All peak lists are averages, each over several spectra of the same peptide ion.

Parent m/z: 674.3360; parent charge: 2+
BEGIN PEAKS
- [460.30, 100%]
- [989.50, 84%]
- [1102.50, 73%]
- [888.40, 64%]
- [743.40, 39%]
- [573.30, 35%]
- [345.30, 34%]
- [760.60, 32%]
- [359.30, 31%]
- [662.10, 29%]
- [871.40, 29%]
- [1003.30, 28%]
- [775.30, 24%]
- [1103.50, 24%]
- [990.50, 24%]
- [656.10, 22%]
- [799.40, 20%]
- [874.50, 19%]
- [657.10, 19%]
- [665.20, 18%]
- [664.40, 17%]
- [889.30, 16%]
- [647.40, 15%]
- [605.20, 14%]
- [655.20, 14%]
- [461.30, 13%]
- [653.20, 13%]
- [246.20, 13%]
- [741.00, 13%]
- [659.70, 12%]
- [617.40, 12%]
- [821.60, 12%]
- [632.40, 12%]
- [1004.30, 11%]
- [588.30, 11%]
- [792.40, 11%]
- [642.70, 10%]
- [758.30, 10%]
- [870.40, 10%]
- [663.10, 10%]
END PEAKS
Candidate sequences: {"NMIDMGILDPTK": "99%"}
Formula: C57H98N14O19S2
Protein's organism: Escherichia coli
Order not shown by the fragments: P10-K12
Fragment annotation:
BEGIN PEAKS
- [460.30, 100%] <y(4)>
- [989.50, 84%] <y(9)>
- [1102.50, 73%] <y(10)>
- [888.40, 64%] <b(8)>
- [743.40, 39%] <y(7)>
- [573.30, 35%] <y(5)>
- [345.30, 34%] <y(3)>
- [760.60, 32%] <?>
- [359.30, 31%] <b(3)>
- [662.10, 29%] <b(6)>
- [871.40, 29%] <b(8)-NH3>
- [1003.30, 28%] <b(9)>
- [775.30, 24%] <b(7)>
- [1103.50, 24%] <y(10) isotope>
- [990.50, 24%] <y(9) isotope>
- [656.10, 22%] <?>
- [799.40, 20%] <?>
- [874.50, 19%] <y(8)>
- [657.10, 19%] <?>
- [665.20, 18%] <precursor-H2O²⁺>
- [664.40, 17%] <?>
- [889.30, 16%] <b(8) isotope>
- [647.40, 15%] <?>
- [605.20, 14%] <b(5)>
- [655.20, 14%] <?>
- [461.30, 13%] <y(4) isotope>
- [653.20, 13%] <?>
- [246.20, 13%] <b(2)>
- [741.00, 13%] <?>
- [659.70, 12%] <?>
- [617.40, 12%] <y(11)²⁺>
- [821.60, 12%] <?>
- [632.40, 12%] <?>
- [1004.30, 11%] <b(9) isotope>
- [588.30, 11%] <b(5)-NH3>
- [792.40, 11%] <?>
- [642.70, 10%] <?>
- [758.30, 10%] <b(7)-NH3>
- [870.40, 10%] <b(8)-H2O>
- [663.10, 10%] <b(6) isotope>
END PEAKS

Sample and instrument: Sample from Escherichia coli. Fragmentation was done with CID. The fragment scans are low resolution (about ±0.5 m/z).